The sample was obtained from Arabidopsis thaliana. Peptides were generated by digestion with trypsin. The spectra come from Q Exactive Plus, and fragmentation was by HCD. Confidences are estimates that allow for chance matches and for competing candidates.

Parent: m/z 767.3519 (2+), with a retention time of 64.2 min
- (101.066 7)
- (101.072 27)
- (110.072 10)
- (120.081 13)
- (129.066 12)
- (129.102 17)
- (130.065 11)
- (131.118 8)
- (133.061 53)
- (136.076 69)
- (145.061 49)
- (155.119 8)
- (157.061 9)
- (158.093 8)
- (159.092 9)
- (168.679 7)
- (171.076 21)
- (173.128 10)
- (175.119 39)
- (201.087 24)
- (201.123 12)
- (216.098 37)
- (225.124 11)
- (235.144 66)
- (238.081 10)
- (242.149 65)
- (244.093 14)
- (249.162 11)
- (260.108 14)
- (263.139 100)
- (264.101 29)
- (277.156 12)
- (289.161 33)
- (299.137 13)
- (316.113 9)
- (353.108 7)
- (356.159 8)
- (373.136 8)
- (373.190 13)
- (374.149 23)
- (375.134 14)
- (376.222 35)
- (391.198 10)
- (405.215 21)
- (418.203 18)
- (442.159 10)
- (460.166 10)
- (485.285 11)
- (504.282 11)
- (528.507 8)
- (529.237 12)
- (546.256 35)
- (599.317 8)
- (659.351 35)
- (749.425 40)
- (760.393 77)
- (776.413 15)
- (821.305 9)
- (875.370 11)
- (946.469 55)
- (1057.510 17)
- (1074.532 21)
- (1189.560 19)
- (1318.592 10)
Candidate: SGAEDQWTLQENR - 0.99
Modifications: none
Formula: C63H96N20O25
Monoisotopic mass: 1532.6855 Da
Backbone bonds with an ion: 11 of 12
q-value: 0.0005
Precursor neutral mass: 1532.689 Da
Specificity: one end was not made by the enzyme
Fragment assignments: 101.072 Q immonium, 145.061 b(2), 158.093 y(1)-NH3, 159.092 W immonium, 175.119 y(1), 216.098 b(3), 289.161 y(2), 316.113 int AED, 373.136 int EDQ, 418.203 y(3), 442.159 b(5)-H2O, 460.166 b(5), 529.237 y(4)-NH3, 546.256 y(4), 659.351 y(5), 760.393 y(6), 946.469 y(7), 1057.510 y(8)-NH3, 1074.532 y(8), 1189.560 y(9), 1318.592 y(10)